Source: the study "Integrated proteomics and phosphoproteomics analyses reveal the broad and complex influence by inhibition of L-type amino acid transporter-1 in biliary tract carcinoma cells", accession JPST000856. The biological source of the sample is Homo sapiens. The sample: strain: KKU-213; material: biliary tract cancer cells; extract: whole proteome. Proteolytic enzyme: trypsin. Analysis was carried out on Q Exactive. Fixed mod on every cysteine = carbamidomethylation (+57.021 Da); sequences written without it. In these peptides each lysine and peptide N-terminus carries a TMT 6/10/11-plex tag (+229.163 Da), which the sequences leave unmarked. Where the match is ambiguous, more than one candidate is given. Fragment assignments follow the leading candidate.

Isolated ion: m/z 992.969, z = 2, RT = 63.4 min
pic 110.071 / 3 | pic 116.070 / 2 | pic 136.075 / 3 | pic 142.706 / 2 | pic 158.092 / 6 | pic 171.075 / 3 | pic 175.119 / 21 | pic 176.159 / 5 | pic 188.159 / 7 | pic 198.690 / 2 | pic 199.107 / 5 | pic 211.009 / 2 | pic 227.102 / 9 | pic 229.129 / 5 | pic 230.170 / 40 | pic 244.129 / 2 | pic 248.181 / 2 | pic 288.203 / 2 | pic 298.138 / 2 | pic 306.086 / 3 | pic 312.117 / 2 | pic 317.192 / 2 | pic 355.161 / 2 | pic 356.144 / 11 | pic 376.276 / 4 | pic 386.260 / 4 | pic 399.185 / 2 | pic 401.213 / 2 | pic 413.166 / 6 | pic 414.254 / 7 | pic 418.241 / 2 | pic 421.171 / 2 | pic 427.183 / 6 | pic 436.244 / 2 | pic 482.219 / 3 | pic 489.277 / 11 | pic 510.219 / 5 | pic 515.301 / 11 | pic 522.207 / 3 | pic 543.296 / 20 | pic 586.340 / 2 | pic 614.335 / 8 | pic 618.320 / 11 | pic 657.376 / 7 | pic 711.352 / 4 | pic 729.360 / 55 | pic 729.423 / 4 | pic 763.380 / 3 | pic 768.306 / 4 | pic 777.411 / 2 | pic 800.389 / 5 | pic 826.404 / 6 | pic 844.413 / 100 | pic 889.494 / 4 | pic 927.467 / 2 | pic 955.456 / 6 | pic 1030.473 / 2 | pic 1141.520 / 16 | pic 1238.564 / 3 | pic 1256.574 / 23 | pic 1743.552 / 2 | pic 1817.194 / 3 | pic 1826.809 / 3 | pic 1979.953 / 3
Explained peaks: 158.092 (y1-17) | 175.119 (y1) | 199.107 (internal PE-28) | 227.102 (internal PE) | 229.129 (y2-17) | 230.170 (tag ion) | 244.129 (internal ATA) | 298.138 (internal PEA) | 317.192 (y3) | 356.144 (internal PEE) | 386.260 (a2) | 401.213 (y4-17) | 413.166 (internal EADP) | 414.254 (b2) | 418.241 (y4) | 427.183 (internal PEEA) | 489.277 (y5) | 510.219 (internal PEADP) | 515.301 (a3) | 543.296 (b3) | 586.340 (a4) | 614.335 (b4) | 618.320 (y6) | 711.352 (b5-18) | 729.360 (b5) | 844.413 (y8) | 955.456 (b7) | 1030.473 (y10) | 1141.520 (b9) | 1238.564 (b10) | 1256.574 (y12)
Putative peptide: PSEADPEADPEEATAAR (near certain, 99%)
Mods: only the fixed ones | Formula: C79[13C]4H130N21[15N]O34 | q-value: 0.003 | Precursor neutral mass: 1983.923 Da